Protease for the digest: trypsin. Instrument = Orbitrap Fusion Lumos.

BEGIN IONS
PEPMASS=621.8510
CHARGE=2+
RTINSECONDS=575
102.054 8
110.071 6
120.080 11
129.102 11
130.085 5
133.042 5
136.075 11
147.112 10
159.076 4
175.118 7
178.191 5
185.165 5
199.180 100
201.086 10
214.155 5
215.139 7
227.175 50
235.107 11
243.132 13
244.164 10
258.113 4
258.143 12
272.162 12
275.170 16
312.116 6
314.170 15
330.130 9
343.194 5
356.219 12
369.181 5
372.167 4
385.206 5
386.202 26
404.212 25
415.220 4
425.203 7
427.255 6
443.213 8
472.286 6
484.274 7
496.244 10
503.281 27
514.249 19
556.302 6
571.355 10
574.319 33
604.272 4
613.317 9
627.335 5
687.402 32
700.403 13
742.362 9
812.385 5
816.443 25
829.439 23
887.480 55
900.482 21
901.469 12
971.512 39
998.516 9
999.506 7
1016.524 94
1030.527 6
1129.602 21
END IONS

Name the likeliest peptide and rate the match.
ILEAELAVEQK
How sure: confident

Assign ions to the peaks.
- a2, 199.18
- y9, 1016.52
- y8, 887.48
- b2, 227.18
- y5, 574.32
- y6, 687.40
- y4, 503.28
- y3-H2O, 386.20
- y3, 404.21
- y7, 816.44
- y10, 1129.60
- y2, 275.17
- internal LEA, 314.17
- internal LE, 243.13
- b3, 356.22
- y2-NH3, 258.14
- y1-H2O, 129.10
- internal EA, 201.09
- y1, 147.11
- internal EAE, 330.13
- y9-H2O, 998.52
- internal LEAE, 443.21
- immonium E, 102.05
- internal LE-CO, 215.14
- y9-NH3, 999.51
- b5, 556.30
- internal EAE-H2O, 312.12
- b4, 427.26
- internal AELA, 385.21
- y1-NH3, 130.09

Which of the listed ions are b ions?
b2, b3, b4 and b5.